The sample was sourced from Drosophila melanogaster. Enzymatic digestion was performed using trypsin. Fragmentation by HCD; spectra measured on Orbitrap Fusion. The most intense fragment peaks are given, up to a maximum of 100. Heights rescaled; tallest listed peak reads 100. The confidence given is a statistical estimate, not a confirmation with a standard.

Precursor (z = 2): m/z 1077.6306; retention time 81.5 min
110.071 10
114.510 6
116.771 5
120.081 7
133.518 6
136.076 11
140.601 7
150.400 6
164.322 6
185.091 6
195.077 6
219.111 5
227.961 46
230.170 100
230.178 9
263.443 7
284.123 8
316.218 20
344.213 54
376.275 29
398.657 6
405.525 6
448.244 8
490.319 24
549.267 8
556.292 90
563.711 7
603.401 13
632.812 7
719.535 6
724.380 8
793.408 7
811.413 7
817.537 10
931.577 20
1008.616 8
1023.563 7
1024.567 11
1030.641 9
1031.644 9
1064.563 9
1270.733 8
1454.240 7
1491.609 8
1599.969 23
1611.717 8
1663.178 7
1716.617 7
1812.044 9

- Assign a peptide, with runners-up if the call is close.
  1. (tmt)-NPDPASVLTVNTLLNK(tmt) (99%)

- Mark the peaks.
  tag ion: 230.170
internal-DPA: 284.123
a1: 316.218
b1: 344.213
y1: 376.275
y2: 490.319
b3: 556.292
y3: 603.401
b5: 724.380
b6-H2O: 793.408
b6: 811.413
y5: 817.537
y6: 931.577
b8: 1023.563
y7: 1030.641
y7 isotope: 1031.644

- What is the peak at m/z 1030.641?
  The signal at m/z 1030.641 corresponds to y7, namely the last 7 residues (VNTLLNK), charge 1+.

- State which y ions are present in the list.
  y1, y2, y3, y5, y6 and y7.

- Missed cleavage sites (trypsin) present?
  Zero missed sites.